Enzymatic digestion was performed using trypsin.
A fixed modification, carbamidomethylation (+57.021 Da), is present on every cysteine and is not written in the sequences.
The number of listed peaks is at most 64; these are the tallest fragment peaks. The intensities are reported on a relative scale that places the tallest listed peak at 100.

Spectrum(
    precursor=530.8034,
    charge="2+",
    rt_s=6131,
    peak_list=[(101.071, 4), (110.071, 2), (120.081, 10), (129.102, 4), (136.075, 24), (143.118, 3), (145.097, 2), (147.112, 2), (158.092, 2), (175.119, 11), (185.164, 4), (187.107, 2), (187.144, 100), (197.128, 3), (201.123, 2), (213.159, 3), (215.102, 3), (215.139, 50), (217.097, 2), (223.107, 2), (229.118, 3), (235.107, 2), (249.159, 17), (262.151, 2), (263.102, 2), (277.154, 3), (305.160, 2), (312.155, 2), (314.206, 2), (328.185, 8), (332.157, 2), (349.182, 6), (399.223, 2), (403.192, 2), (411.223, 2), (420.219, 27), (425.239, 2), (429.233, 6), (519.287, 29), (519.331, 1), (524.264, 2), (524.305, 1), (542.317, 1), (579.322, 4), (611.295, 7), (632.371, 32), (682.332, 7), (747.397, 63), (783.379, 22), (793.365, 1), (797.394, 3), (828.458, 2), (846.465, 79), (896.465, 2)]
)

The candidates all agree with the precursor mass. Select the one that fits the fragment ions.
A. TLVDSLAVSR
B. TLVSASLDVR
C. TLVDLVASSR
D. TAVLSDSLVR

C fits best. In terms of matched b and y ions, the counts are 8 for A, 5 for B, 12 for C and 1 for D.

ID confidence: 99%
Peaks accounted for:
y1+ 175.12
y2+ 262.15
y3+ 349.18
y4+ 420.22
y5+ 519.29
y6+ 632.37
y7+ 747.40
y8+ 846.47
b2+ 215.14
b3+ 314.21
b4+ 429.23
b5+ 542.32
y1-NH3+ 158.09
y3-NH3+ 332.16
y4-NH3+ 403.19
y8-H2O+ 828.46
b2-H2O+ 197.13
b4-H2O+ 411.22
b5-H2O+ 524.31
a2+ 187.14
int(LV-CO) 185.16
int(VD-CO) 187.11
int(DL-CO) 201.12
int(LV) 213.16
int(VD) 215.10
int(DL) 229.12
int(LVD) 328.19
int(DLVA) 399.22